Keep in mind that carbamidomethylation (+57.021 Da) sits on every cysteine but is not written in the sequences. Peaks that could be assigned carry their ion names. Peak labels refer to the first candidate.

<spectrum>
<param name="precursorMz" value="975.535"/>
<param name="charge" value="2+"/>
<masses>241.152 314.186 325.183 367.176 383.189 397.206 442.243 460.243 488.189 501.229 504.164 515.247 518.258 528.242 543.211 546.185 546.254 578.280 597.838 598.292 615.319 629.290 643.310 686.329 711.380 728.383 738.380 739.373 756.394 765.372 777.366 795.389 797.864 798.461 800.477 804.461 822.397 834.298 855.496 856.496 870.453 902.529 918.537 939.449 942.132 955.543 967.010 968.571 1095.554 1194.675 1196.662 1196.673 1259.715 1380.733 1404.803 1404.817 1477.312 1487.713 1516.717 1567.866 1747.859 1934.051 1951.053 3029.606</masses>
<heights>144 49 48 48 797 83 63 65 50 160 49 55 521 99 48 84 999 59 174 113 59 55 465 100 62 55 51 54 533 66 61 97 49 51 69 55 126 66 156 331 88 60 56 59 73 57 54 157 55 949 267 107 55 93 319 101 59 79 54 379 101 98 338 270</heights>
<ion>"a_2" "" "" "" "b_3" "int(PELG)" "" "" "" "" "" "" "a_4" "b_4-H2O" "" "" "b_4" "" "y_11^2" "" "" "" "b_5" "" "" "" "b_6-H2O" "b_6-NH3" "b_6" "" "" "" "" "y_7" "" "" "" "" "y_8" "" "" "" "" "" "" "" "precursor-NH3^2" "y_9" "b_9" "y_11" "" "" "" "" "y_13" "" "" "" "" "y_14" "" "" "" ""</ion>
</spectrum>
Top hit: [+26.0157]-LENYPIPELGPNDVLLK
Conf.: possible
Precursor neutral mass: 1949.055 Da

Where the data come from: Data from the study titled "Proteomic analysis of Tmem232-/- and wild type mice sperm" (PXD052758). Biological source: Mus musculus. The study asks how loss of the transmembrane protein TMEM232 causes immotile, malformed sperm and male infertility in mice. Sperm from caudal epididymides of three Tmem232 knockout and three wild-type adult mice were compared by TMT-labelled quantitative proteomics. The sample: material: sperm from caudal epididymis; time: 8 weeks old; multiplexed genotypes: Tmem232 knockout and wild type. The peptides result from digestion with trypsin. Analysis was carried out on timsTOF Pro. Multiply charged fragments may be listed at their singly charged m/z, since the data were charge-deconvoluted.